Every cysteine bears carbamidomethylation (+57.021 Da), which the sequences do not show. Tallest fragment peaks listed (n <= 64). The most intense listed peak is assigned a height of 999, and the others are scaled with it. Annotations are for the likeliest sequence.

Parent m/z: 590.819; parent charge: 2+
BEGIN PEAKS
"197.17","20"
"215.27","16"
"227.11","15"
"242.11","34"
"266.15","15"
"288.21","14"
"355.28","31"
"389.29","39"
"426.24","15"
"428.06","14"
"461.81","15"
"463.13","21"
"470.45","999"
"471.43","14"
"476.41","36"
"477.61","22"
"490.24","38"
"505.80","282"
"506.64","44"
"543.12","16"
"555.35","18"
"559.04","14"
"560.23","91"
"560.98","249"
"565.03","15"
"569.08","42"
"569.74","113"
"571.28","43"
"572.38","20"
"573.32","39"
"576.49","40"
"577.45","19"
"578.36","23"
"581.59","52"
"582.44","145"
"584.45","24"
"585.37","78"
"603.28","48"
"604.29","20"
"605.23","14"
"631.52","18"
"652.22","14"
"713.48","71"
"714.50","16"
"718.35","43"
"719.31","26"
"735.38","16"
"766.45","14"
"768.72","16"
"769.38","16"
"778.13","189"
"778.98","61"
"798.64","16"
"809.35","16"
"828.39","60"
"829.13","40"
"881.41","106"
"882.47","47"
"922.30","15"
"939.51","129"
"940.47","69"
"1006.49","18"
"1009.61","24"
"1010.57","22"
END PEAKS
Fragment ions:
- y7, 881.41
- b4-H2O, 560.23
- y5-H2O, 585.37
- y5, 603.28
- y7 isotope, 882.47
- y6, 718.35
- y3, 389.29
- y4, 490.24
- y8, 1009.61
- b4, 578.36
- b3, 463.13
- y5 isotope, 604.29
Peptide: [Carbamyl]-QKYDITTLR
Posterior probability: 90%
Close rivals: -
PTMs: carbamylation on the N-terminus | Formula: C51H85N15O17 | Calculated monoisotopic mass: 1179.6248 Da | Intensity explained: 15% | Bonds covered: 6 of 8 | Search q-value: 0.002 | Neutral mass: 1179.623 Da | Residues whose order the peaks leave open: T7-R9

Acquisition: Organism: Mus musculus. The sample: treatment: pulsed SILAC heavy lysine diet. Protease: trypsin. Fragmented using CID. Fragments were measured at unit resolution, so match them within 0.5 m/z.